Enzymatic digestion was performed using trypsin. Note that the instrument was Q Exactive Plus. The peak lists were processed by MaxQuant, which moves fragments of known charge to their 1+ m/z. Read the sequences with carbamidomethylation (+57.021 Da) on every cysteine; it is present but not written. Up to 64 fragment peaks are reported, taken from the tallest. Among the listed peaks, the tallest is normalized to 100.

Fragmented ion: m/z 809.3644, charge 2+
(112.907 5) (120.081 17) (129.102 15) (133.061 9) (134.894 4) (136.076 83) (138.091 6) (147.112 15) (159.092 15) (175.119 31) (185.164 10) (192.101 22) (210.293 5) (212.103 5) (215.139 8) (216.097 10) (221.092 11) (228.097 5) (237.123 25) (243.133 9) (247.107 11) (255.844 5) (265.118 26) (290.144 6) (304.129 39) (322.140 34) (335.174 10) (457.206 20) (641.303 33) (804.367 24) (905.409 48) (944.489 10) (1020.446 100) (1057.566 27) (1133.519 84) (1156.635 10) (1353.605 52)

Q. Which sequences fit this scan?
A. YTGYIDTYGFFDR
Estimated probability: 0.99

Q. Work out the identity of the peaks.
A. 175.119 = y1 +R | 290.144 = y2 +D | 641.303 = y5 +GFF | 804.367 = y6 +Y | 905.409 = y7 +T | 1020.446 = y8 +D | 1133.519 = y9 +I | 1353.605 = y11 +GY | 265.118 = b2 +YT | 322.140 = b3 +G | 247.107 = b2-H2O | 304.129 = b3-H2O | 237.123 = a2 | 221.092 = internal GY | 120.081 = imm. F | 136.076 = imm. Y

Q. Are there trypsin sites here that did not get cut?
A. Zero.

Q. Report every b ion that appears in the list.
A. b2 and b3.

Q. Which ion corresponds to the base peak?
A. Peak at m/z 1020.446, assigned y8: the last 8 residues (DTYGFFDR), charge 1+.